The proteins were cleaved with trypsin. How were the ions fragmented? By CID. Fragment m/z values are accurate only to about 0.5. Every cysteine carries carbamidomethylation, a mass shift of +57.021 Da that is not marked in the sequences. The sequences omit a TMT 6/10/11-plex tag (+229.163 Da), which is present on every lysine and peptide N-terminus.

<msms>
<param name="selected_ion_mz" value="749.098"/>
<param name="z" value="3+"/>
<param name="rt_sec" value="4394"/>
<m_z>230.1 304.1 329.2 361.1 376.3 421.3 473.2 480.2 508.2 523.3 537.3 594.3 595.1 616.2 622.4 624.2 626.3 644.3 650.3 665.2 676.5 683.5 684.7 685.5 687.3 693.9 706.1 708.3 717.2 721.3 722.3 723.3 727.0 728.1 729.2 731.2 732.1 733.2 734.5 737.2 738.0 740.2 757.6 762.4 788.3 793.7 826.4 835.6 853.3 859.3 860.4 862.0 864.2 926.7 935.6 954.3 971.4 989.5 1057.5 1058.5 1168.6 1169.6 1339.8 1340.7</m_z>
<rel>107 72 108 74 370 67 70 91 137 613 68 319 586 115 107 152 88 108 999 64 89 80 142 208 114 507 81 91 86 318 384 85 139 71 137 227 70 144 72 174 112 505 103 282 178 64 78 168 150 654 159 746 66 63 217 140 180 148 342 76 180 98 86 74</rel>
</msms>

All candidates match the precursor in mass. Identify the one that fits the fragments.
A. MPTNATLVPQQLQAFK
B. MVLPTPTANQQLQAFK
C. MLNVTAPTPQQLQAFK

C, sequence MLNVTAPTPQQLQAFK.

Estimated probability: 99%
Matched peaks: {"361.1": "b1", "376.3": "y1", "523.3": "y2", "594.3": "y3", "595.1": "y8^2", "687.3": "b4", "693.9": "y10^2", "706.1": "b11^2", "722.3": "y4", "723.3": "y4 isotope", "729.2": "y11^2", "762.4": "b12^2", "788.3": "b5", "826.4": "b13^2", "835.6": "y5", "859.3": "b6", "860.4": "b6 isotope", "862.0": "b14^2", "926.7": "b15-18^2", "935.6": "b15^2", "1057.5": "b8", "1058.5": "b8 isotope"}